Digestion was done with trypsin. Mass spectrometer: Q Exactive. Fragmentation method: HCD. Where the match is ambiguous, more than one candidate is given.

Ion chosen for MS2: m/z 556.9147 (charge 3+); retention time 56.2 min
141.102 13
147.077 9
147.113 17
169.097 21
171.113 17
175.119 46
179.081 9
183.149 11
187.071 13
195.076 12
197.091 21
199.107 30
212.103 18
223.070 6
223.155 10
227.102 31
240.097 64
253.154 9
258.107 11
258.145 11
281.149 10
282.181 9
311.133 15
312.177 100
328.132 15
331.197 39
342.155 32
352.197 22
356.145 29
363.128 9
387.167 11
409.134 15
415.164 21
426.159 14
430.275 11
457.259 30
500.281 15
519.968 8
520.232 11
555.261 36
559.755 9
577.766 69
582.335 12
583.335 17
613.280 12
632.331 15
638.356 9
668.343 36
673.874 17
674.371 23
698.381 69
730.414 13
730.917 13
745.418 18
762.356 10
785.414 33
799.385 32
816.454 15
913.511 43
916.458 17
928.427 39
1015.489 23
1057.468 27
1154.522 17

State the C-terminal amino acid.
Arginine, symbol R.

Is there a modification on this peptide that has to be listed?
No, nothing to report.

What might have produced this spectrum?
EQADAPEEMLQDHR (confidence 99%)

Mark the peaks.
* 312.177 = y2
* 577.766 = y9^2+
* 240.097 = b2-H2O
* 175.119 = y1
* 928.427 = y7
* 668.343 = y5
* 555.261 = y4
* 799.385 = y6
* 356.145 = internal-PEE
* 1057.468 = y8
* 1154.522 = y9
* 311.133 = b3-H2O
* 426.159 = b4-H2O
* 613.280 = y10^2+
* 258.107 = b2
* 520.232 = y8-H2O^2+